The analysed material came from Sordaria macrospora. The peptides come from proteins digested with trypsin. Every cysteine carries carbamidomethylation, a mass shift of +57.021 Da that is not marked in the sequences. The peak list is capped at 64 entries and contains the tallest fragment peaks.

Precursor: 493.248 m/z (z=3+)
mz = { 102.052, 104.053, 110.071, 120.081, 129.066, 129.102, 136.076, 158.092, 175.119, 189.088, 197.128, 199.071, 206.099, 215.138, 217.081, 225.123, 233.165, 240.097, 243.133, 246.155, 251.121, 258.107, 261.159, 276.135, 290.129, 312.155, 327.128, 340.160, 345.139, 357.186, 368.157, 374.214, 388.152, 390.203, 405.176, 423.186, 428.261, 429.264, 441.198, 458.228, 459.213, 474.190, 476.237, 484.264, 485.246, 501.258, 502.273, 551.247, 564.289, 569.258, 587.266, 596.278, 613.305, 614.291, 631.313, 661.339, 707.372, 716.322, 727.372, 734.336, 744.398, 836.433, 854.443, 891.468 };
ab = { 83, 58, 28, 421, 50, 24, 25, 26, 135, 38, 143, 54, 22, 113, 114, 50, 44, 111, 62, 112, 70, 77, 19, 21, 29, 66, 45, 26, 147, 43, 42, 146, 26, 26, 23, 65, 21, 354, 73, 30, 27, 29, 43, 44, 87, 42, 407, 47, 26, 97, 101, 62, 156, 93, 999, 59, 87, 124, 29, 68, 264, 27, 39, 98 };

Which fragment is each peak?
120.081 immonium F | 158.092 y1-NH3 | 175.119 y1 | 189.088 int. SE-CO | 199.071 int. SE-H2O | 215.138 a2 | 217.081 int. SE | 225.123 b2-H2O | 233.165 int. FI-CO | 240.097 int. EQ-H2O | 243.133 b2 | 246.155 y2 | 258.107 int. EQ | 261.159 int. FI | 276.135 int. QF | 312.155 b3-H2O | 327.128 int. SEQ-H2O | 345.139 int. SEQ | 357.186 y3-NH3 | 374.214 y3 | 390.203 int. FIE | 405.176 int. EQF | 441.198 b4-H2O | 459.213 b4 | 484.264 y4-H2O | 485.246 y4-NH3 | 501.258 y8-H2O++ | 502.273 y4 | 569.258 b5-H2O | 587.266 b5 | 613.305 y5-H2O | 614.291 y5-NH3 | 631.313 y5 | 716.322 b6-H2O | 727.372 y6-NH3 | 734.336 b6 | 744.398 y6 | 891.468 y7

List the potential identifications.
ELSEQFIEQQAR
Posterior probability: 99%

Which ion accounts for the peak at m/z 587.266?
m/z 587.266 is due to b5, that is, the first 5 residues (ELSEQ), charge 1+.

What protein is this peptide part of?
MINDY deubiquitinase domain-containing protein (SMACR_04097, A0A8S8ZK77), residues 810 to 821.

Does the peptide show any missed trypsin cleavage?
No missed cleavages.